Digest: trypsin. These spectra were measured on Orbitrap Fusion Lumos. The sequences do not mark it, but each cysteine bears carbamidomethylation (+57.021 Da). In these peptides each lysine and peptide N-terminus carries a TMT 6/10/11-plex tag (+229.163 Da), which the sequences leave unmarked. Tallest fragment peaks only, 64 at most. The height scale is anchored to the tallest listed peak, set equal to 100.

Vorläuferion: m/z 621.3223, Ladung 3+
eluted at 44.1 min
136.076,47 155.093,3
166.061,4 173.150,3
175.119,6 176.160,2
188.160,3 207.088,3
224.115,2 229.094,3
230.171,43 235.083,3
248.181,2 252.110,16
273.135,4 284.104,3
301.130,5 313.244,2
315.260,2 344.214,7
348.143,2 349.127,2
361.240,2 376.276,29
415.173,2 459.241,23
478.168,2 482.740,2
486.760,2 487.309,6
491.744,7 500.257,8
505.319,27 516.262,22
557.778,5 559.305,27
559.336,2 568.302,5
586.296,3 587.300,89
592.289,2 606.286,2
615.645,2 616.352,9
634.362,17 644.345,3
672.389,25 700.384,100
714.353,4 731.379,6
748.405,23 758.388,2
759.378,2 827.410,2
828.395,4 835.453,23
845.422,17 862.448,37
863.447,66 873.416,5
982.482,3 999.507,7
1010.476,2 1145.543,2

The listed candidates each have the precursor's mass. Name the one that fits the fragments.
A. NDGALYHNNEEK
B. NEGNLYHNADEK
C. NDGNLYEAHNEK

The answer is NDGALYHNNEEK, option A. The number of matched b and y ions is 14 for A, 4 for B and 5 for C.

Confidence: firm
Peak assignments:
  376.28 y1
  505.32 y2
  634.36 y3
  748.41 y4
  862.45 y5
  999.51 y6
  500.26 y6(2+)
  344.21 b1
  459.24 b2
  516.26 b3
  587.30 b4
  700.38 b5
  863.45 b6
  557.78 b8(2+)
  487.31 y2-18
  616.35 y3-18
  731.38 y4-17
  1145.54 y7-17
  606.29 b9-17(2+)
  559.31 a4
  672.39 a5
  835.45 a6
  615.65 parent-17(3+)
  224.12 internal HN-28
  229.09 internal NN
  252.11 internal HN
  273.14 internal YH-28
  301.13 internal YH
  415.17 internal YHN
  136.08 imm. Y
  230.17 whole tag